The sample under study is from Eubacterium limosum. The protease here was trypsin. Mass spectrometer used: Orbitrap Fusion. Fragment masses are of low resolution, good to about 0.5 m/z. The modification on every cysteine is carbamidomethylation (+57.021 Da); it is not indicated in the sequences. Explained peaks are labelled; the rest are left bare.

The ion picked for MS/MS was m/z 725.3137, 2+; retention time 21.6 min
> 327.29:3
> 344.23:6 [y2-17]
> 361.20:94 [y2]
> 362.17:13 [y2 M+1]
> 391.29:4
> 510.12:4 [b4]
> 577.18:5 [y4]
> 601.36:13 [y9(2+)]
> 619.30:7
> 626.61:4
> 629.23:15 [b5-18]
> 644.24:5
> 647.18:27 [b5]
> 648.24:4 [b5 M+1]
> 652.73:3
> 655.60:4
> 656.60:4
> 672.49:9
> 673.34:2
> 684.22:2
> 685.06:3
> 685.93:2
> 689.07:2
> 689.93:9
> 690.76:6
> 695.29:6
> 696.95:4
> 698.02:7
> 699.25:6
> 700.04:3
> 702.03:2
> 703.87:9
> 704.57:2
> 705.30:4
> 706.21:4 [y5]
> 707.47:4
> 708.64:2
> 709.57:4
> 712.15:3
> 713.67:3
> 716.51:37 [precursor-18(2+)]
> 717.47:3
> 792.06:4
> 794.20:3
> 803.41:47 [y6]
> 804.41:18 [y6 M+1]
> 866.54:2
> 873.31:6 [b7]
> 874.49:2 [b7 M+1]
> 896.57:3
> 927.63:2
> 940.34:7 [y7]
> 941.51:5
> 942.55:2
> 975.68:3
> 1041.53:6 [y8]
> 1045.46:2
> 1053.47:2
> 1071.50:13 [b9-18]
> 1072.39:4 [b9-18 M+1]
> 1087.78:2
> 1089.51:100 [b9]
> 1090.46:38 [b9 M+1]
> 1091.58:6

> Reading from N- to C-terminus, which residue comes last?
R, arginine.

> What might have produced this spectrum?
FTCTHPETDWR - 0.99

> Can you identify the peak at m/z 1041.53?
Ion: y8. m/z: 1041.53. Corresponds to the last 8 residues (THPETDWR), charge 1+.